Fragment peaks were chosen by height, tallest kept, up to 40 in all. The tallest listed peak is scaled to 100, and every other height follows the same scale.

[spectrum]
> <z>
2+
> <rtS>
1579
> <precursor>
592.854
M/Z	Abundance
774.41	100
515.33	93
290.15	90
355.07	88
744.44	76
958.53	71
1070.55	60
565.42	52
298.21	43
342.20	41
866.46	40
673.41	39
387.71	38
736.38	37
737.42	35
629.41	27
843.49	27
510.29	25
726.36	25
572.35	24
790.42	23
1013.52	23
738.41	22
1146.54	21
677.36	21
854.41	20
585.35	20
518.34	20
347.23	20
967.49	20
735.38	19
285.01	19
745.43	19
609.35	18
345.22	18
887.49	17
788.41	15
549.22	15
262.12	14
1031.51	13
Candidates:
1. LLDVATGGLGLR (confidence 0.99)
Mods: none
Molecular formula: C52H93N15O16
Theoretical neutral mass: 1183.6925 Da
Backbone bonds with an ion: 7 of 11
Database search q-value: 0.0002
Measured neutral mass: 1183.693 Da
Order taken from the database: G8-L9, G10-R12
What each peak is: 342.20: b3, 345.22: y3, 515.33: y5, 572.35: y6, 673.41: y7, 744.44: y8, 843.49: y9, 958.53: y10

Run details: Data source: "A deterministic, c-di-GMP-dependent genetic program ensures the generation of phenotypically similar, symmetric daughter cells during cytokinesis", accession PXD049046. Derived from Myxococcus xanthus. Sample conditions: material: cells; treatment: biotin 100 µM and cephalexin 35 µg/ml; time: 4 h; medium: 1% CTT liquid medium; extract: streptavidin enrichment of biotinylated proteins, on-bead tryptic digest. Enzyme: trypsin. MS/MS on Orbitrap Exploris 480, fragmentation by HCD.